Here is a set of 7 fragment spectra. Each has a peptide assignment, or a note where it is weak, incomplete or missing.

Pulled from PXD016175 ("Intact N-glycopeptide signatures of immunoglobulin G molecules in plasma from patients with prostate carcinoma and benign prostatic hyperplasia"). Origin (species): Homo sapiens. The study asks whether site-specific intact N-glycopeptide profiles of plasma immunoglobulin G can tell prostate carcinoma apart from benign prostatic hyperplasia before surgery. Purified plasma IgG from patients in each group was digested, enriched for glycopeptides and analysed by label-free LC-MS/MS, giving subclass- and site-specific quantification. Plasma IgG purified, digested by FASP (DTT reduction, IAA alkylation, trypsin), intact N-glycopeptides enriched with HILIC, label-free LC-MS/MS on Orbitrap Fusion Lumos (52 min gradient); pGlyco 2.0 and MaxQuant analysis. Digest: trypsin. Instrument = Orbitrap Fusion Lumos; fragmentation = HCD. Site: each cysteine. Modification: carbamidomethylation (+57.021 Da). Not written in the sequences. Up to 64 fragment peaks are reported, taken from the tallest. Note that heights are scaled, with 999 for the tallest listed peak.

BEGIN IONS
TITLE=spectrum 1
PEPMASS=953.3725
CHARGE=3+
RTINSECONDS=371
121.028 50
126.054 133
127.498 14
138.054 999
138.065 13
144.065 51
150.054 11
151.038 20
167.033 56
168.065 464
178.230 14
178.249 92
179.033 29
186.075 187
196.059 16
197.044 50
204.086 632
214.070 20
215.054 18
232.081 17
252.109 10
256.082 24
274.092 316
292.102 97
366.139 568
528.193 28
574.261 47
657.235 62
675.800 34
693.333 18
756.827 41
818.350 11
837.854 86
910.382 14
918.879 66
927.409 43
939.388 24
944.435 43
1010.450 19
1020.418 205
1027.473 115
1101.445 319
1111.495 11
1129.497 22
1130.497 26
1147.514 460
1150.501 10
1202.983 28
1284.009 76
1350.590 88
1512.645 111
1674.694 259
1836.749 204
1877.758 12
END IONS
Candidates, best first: no peptide assigned
Precursor neutral mass: 2857.096 Da

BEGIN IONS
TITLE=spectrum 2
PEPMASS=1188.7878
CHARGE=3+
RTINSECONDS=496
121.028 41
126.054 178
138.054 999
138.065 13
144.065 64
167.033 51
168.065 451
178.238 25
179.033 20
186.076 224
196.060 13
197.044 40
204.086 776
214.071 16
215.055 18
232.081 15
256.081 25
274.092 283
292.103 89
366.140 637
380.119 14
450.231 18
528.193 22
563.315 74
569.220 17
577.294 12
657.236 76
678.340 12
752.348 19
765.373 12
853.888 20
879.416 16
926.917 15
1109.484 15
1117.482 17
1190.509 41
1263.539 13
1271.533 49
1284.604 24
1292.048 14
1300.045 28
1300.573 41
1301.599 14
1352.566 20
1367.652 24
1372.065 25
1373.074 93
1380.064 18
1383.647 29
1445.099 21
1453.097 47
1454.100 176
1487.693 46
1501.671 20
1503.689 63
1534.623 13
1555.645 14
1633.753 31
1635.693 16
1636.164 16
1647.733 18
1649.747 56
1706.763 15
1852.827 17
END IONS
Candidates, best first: unassigned
Precursor neutral mass: 3563.342 Da

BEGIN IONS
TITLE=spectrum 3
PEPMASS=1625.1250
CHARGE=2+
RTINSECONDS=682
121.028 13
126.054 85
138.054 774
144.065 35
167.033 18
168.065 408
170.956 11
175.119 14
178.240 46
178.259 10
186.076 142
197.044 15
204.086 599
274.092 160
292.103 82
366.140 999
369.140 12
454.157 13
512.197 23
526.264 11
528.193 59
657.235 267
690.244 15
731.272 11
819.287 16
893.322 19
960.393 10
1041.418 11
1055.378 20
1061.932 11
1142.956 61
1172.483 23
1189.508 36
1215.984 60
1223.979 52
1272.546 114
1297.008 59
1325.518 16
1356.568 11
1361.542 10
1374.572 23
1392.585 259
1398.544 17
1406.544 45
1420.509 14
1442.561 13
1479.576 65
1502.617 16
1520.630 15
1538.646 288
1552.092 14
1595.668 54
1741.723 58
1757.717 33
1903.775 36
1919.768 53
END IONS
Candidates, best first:
#1 EEQYN(HexNAc4Hex5Fuc1NeuAc1)STYR (prob. 90%)
Formula: C129H201N19O77
Matched intensity: 82%
Bonds covered: 2 of 8
Precursor neutral mass: 3248.235 Da
Identified fragments:
138.054,HexNAc fragment oxonium
144.065,HexNAc fragment oxonium
168.065,HexNAc-2H2O oxonium
175.119,y1
186.076,HexNAc-H2O oxonium
204.086,HexNAc oxonium
274.092,NeuAc-H2O oxonium
292.103,NeuAc oxonium
366.140,HexHexNAc oxonium
369.140,b3-18
512.197,HexHexNAcFuc oxonium
526.264,y4
528.193,Hex2HexNAc oxonium
657.235,HexHexNAcNeuAc oxonium
960.393,Y4^2
1041.418,Y5^2
1189.508,Y0
1392.585,Y1
1538.646,Y1+Fuc
1595.668,Y2
1741.723,Y2+Fuc
1757.717,Y3
1919.768,Y4

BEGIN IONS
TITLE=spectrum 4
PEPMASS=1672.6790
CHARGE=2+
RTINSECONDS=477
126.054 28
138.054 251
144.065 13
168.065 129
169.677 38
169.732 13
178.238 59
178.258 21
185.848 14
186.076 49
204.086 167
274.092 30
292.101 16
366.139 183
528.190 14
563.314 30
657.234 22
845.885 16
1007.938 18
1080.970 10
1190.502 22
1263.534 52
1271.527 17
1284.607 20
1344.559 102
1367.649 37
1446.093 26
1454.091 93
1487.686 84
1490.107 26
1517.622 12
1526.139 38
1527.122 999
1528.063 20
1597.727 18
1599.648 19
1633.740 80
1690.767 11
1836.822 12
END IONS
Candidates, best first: none found
Precursor neutral mass: 3343.343 Da

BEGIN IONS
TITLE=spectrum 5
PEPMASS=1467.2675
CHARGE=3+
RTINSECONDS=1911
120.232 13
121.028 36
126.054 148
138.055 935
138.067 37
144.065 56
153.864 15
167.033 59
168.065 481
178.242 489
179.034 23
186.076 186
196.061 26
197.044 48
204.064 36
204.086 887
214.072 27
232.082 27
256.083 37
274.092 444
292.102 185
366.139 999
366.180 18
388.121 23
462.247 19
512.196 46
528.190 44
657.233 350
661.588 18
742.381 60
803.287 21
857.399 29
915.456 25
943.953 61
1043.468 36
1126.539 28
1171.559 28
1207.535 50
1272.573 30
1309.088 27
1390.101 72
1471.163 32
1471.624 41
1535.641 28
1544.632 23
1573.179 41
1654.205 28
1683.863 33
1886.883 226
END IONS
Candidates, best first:
#1 LAN(HexNAc5Hex6Fuc1NeuAc2)LTQGEDQYYLR (prob. 90%)
Formula: C178H283N27O100
Matched intensity: 77%
Bonds covered: 4 of 13
Organism: Homo sapiens
Precursor neutral mass: 4398.781 Da
Identified fragments:
138.055,HexNAc fragment oxonium
144.065,HexNAc fragment oxonium
168.065,HexNAc-2H2O oxonium
186.076,HexNAc-H2O oxonium
204.086,HexNAc oxonium
274.092,NeuAc-H2O oxonium
292.102,NeuAc oxonium
366.139,HexHexNAc oxonium
512.196,HexHexNAcFuc oxonium
528.190,Hex2HexNAc oxonium
657.233,HexHexNAcNeuAc oxonium
742.381,y5
857.399,y6
943.953,Y1^2
1043.468,y8
1207.535,Y4^2
1272.573,y10
1886.883,Y1

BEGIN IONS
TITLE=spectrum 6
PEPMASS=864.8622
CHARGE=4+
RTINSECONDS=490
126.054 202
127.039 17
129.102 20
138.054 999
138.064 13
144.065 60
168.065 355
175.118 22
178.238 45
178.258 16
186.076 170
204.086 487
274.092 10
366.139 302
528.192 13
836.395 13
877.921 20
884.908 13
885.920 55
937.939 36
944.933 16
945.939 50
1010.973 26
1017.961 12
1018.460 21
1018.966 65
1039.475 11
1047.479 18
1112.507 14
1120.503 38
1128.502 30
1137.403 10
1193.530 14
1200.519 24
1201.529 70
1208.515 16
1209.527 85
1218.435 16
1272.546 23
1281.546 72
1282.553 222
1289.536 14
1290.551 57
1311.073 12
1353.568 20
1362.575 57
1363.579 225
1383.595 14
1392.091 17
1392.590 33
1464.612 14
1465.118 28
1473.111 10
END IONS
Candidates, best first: not identified
Precursor neutral mass: 3455.420 Da

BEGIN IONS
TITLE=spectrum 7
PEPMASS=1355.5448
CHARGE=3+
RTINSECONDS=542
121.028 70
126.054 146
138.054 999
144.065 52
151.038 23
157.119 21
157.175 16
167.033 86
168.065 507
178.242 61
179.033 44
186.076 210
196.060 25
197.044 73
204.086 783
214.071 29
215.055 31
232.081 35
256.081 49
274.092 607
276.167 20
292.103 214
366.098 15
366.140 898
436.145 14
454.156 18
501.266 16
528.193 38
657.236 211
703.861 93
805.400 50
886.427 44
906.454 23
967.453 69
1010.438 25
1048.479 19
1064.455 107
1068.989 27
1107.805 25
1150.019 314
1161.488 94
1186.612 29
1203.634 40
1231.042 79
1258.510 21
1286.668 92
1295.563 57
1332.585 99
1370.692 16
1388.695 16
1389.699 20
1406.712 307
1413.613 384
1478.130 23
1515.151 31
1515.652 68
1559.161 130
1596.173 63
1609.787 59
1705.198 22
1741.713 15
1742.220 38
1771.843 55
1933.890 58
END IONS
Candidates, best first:
#1 KKEDALN(HexNAc5Hex6NeuAc3)ETR (prob. 90%)
Formula: C158H262N24O98
Matched intensity: 68%
Bonds covered: 2 of 9
Organism: Homo sapiens
Precursor neutral mass: 4063.613 Da
Identified fragments:
138.054,HexNAc fragment oxonium
144.065,HexNAc fragment oxonium
168.065,HexNAc-2H2O oxonium
186.076,HexNAc-H2O oxonium
204.086,HexNAc oxonium
274.092,NeuAc-H2O oxonium
276.167,y2
292.103,NeuAc oxonium
366.140,HexHexNAc oxonium
501.266,b4
528.193,Hex2HexNAc oxonium
657.236,HexHexNAcNeuAc oxonium
703.861,Y1^2
805.400,Y2^2
886.427,Y3^2
967.453,Y4^2
1048.479,Y5^2
1203.634,Y0
1406.712,Y1
1609.787,Y2
1771.843,Y3
1933.890,Y4